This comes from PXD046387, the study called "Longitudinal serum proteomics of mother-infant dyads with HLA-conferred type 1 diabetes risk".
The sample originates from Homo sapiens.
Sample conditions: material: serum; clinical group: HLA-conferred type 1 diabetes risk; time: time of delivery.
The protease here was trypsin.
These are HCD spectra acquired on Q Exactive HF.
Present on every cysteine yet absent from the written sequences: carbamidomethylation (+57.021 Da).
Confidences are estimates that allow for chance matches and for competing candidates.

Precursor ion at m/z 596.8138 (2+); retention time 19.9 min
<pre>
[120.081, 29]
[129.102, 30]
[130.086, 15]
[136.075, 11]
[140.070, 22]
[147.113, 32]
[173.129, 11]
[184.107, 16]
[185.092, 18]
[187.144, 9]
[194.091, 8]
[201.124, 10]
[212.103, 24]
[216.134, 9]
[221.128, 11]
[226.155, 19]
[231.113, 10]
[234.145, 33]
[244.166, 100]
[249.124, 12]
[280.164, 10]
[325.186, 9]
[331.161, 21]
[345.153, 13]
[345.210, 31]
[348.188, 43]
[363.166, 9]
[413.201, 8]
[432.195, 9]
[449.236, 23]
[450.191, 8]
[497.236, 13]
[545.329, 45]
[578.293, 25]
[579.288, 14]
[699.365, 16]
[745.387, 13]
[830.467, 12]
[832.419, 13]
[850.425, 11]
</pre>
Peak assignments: 147.113 (y1 +K), 244.166 (y2 +P), 345.210 (y3 +T), 545.329 (y5 +TV), 850.425 (y7 +SW(diox)), 129.102 (y1-H2O), 130.086 (y1-NH3), 226.155 (y2-H2O), 745.387 (y6-H2O), 832.419 (y7-H2O), 212.103 (b2-H2O), 325.186 (b3-H2O), 413.201 (b4-NH3)
Potential peptides:
1. QTLSW(diox)TVTPK [highly likely]
Mods: dioxidation on W5
Chemical formula: C53H85N13O18
Error: -0.4 ppm
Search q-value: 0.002
Protein match: Pregnancy zone protein (PZP, P20742)
Protein's organism: Homo sapiens
Observed mass: 1191.613 Da
Order taken from the database: Q1-L3, S4-W5, T6-V7